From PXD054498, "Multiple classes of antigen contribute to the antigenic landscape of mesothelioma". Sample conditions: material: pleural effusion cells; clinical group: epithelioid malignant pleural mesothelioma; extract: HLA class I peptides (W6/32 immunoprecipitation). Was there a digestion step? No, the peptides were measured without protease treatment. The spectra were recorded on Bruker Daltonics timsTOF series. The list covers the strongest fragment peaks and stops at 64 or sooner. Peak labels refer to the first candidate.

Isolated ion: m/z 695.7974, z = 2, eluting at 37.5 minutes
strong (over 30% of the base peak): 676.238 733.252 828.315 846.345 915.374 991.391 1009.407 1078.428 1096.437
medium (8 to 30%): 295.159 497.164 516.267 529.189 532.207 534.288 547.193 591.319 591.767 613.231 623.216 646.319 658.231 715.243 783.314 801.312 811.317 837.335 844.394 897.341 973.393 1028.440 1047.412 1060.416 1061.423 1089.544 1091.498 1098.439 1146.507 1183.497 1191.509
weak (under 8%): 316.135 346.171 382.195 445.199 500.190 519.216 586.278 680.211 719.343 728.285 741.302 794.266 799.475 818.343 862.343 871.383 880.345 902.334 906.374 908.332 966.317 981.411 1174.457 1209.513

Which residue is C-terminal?
Tyrosine, symbol Y.

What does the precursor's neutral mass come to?
Using (m/z − 1.00728) × 2, the mass is 1389.580 Da.

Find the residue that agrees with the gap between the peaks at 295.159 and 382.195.
Subtraction gives 87.036, which matches the residue mass of serine (S) (87.032).

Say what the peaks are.
- 846.345: b8
- 1078.428: b10-H2O
- 1009.407: b9
- 733.252: b7
- 828.315: b8-H2O
- 1096.437: b10
- 676.238: b6
- 991.391: b9-H2O
- 1191.509: b11-H2O
- 529.189: b5-H2O
- 295.159: y2
- 658.231: b6-H2O
- 844.394: y7
- 715.243: b7-H2O
- 547.193: b5
- 818.343: a8
- 382.195: y3
- 981.411: a9
- 1209.513: b11

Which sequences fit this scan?
STDDQEGLYSLY, probability 0.99

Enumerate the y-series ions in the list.
y2, y3 and y7.

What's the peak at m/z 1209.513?
You are looking at b11 at m/z 1209.513, which corresponds to the first 11 residues (STDDQEGLYSL), charge 1+.

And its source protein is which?
Protein GPR107 (GPR107, Q5VW38), residues 213 to 224.